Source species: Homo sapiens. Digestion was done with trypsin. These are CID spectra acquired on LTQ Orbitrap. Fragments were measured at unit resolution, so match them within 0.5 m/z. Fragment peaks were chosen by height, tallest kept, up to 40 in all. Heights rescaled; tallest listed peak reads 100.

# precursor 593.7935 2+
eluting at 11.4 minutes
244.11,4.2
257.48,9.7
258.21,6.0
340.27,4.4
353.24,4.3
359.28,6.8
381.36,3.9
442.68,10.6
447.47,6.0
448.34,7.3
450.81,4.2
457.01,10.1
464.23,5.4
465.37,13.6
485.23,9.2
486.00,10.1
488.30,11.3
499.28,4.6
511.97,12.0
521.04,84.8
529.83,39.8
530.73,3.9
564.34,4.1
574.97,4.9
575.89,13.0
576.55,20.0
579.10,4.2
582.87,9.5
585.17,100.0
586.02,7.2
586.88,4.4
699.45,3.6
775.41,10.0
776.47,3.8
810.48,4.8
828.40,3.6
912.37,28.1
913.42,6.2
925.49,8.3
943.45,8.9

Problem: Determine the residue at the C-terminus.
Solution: Lysine, i.e. K.

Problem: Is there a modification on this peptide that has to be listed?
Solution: None to report.

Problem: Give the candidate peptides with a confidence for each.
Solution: SRDEVTSHQK
How sure: good, 90%
Other candidates: -

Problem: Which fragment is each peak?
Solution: 244.11 (b2) | 258.21 (y2-NH3) | 359.28 (b3) | 457.01 (b8²⁺) | 488.30 (b4) | 499.28 (y4) | 521.04 (b9²⁺) | 585.17 (p-H2O²⁺) | 699.45 (y6) | 775.41 (b7) | 776.47 (b7 13C) | 810.48 (y7-H2O) | 828.40 (y7) | 912.37 (b8) | 913.42 (b8 13C) | 925.49 (y8-H2O) | 943.45 (y8)

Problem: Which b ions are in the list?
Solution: b2, b3, b4, b7, b8 and b9.

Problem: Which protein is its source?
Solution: CAP-Gly domain-containing linker protein 1 (CLIP1, P30622), residues 1189 to 1198.